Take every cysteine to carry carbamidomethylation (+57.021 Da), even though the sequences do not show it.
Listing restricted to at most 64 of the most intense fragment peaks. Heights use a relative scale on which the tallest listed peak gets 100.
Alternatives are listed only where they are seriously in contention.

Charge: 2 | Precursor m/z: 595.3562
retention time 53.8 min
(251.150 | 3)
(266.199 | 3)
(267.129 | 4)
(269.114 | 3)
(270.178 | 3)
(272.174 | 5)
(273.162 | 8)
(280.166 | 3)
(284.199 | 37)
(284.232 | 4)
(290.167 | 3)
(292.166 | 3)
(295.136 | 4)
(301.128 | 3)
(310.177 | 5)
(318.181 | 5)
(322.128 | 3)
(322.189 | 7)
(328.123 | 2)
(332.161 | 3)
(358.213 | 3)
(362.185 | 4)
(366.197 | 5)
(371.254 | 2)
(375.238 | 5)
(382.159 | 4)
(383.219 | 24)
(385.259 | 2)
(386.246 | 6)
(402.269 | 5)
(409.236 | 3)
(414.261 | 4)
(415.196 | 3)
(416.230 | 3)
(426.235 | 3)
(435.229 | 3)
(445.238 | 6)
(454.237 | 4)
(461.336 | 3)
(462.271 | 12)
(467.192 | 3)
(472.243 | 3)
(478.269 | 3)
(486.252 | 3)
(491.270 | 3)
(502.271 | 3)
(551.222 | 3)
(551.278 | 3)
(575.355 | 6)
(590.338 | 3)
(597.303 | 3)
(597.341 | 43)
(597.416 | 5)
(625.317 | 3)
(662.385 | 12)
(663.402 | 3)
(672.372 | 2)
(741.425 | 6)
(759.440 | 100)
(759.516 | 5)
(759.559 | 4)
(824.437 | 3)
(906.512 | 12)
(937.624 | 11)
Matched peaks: y_3 +SIR 375.238 | y_4 +S 462.271 | y_5 +I 575.355 | y_6 +S 662.385 | y_7 +P 759.440 | y_8 +F 906.512 | b_3 +GIL 284.199 | y_3-NH3 358.213 | y_7-H2O 741.425 | b_6-H2O 597.341 | int(FPS) 332.161 | int(PSISS) 472.243
Sequence: GILFPSISSIR
Probability correct: 99%
Modifications: none
Elemental formula: C55H92N14O15
Calculated mass: 1188.6867 Da
Precursor mass error: +9.4 ppm
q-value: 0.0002
Species: Hordeum vulgare
Neutral mass: 1188.698 Da

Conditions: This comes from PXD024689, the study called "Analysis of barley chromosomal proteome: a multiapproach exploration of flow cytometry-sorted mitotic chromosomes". The origin of the sample is Hordeum vulgare. Experimental condition: strain: Morex. Digest: trypsin. What were the spectra measured on? maXis.